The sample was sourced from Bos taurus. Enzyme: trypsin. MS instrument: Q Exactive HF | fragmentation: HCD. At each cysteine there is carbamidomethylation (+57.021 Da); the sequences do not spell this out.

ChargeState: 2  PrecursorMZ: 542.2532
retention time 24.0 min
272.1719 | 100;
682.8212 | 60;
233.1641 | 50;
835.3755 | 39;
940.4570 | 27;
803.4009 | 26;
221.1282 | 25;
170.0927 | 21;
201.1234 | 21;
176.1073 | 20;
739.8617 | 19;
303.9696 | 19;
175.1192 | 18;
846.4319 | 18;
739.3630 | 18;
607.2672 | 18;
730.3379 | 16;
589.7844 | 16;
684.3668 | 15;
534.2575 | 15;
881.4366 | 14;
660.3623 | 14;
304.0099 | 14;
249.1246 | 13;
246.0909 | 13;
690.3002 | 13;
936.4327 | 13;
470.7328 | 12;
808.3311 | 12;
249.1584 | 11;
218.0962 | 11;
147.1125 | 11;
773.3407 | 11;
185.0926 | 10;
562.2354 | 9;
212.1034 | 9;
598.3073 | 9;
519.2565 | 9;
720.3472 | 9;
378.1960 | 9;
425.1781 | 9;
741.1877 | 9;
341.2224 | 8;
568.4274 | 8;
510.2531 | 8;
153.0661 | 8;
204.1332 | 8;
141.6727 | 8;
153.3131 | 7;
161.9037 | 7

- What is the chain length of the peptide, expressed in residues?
  Residue count: 10.

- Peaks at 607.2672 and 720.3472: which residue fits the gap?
  Gap 113.0800: leucine or isoleucine (L/I), residue mass 113.0841.

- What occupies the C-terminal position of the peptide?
  K, that is, lysine.

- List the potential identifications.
  FTDINDSSGK
Confidence in the match: almost certain

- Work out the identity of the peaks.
  y8 at 835.38; a2 at 221.13; y6 at 607.27; b2 at 249.12; y9 at 936.43; y1 at 147.11; y7 at 720.35; y4 at 378.20; y2 at 204.13

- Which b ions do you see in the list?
  b2.

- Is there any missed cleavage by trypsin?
  Zero missed sites.

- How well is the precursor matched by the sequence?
  Calculation gives m/z 542.2513, hence an error of +3.5 ppm.